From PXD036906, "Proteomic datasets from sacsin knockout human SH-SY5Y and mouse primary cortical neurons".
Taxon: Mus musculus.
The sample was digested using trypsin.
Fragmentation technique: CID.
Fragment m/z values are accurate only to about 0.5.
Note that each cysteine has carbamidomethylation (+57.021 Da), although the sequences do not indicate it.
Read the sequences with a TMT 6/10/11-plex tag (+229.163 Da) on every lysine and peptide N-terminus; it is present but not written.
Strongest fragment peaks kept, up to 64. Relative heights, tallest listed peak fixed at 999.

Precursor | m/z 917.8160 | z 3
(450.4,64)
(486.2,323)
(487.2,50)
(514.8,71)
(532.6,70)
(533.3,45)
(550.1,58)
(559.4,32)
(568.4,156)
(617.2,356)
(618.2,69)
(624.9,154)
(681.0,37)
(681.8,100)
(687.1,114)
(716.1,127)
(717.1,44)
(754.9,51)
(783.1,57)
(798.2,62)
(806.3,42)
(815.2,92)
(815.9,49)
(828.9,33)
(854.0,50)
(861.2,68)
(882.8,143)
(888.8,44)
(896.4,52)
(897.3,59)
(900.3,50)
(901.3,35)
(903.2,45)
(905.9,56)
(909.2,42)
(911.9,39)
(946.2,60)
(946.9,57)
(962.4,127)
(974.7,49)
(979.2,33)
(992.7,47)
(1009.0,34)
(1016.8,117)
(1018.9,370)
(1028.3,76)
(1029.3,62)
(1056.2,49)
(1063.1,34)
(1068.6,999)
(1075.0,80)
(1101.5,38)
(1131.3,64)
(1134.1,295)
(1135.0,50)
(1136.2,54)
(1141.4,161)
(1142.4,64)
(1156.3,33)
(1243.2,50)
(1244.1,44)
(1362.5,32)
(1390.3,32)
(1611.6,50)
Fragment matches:
  568.4 b9^2
  624.9 b10^2
  687.1 y11-H2O^2 or y5
  681.8 b11^2
  815.2 y6
  896.4 y7-H2O
  559.4 b3
Interpretation: TEVSLSAFALLFSELVQHCQSR
Chance of being right: 90%
Modifications: only the fixed ones
Elemental formula: C119[13C]4H196N31[15N]O37S
Monoisotopic mass: 2750.4264 Da
Error: -0.1 ppm
Intensity explained: 11%
Cleavages seen: 5 of 21
Source protein: Trafficking protein particle complex subunit 5 (Trappc5, Q9CQA1)
Location: 22-43
Species: Mus musculus
Measured neutral mass: 2750.426 Da